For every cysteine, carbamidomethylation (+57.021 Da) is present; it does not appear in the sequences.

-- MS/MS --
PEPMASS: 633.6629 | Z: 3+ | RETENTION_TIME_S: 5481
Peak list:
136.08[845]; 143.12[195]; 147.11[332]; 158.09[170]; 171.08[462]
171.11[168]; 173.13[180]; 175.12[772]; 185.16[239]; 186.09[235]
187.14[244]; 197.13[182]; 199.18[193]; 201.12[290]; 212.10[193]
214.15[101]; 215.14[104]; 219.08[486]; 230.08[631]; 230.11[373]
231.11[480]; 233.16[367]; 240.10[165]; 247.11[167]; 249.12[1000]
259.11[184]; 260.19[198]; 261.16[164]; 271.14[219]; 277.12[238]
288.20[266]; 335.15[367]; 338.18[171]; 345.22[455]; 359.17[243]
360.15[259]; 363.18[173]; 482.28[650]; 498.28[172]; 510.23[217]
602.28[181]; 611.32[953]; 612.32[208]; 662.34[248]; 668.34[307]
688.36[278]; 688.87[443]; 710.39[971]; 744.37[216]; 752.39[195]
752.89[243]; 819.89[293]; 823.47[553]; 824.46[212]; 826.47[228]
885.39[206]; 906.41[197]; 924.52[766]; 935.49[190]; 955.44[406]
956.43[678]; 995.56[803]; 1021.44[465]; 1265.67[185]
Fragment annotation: 175.12 (y1 +R); 288.20 (y2 +I); 345.22 (y3 +G); 482.28 (y4 +H); 611.32 (y5 +E); 710.39 (y6 +V); 823.47 (y7 +L); 924.52 (y8 +T); 995.56 (y9 +A); 498.28 (y9++); 277.12 (b2 +EF); 158.09 (y1-NH3); 688.87 (y12-NH3++); 752.89 (y13-NH3++); 259.11 (b2-H2O); 360.15 (b3-H2O); 249.12 (a2); 143.12 (GI-CO internal); 171.11 (GI internal); 187.14 (TL-CO internal); 197.13 (TL-H2O internal); 212.10 (TQ-H2O internal); 215.14 (TL internal); 230.11 (TQ internal); 271.14 (NK[Formyl] internal)
Peptide: EFTQQNK[Formyl]ATLVEHGIR (prob. 0.90)
Backbone bonds with an ion: 10 of 15
From protein: Acetyl-CoA carboxylase 1 (Acaca, Q5SWU9)
Protein's organism: Mus musculus
Observed mass: 1897.967 Da
Order not fixed by the main ion series: E1-F2, T3-K7

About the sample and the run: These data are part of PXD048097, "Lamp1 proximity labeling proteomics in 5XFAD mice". The analysed material came from Mus musculus. Conditions of this sample: treatment: proximity labeling with Lamp1 bait. The proteins underwent trypsin digestion. Acquisition details: instrument Q Exactive, fragmentation HCD.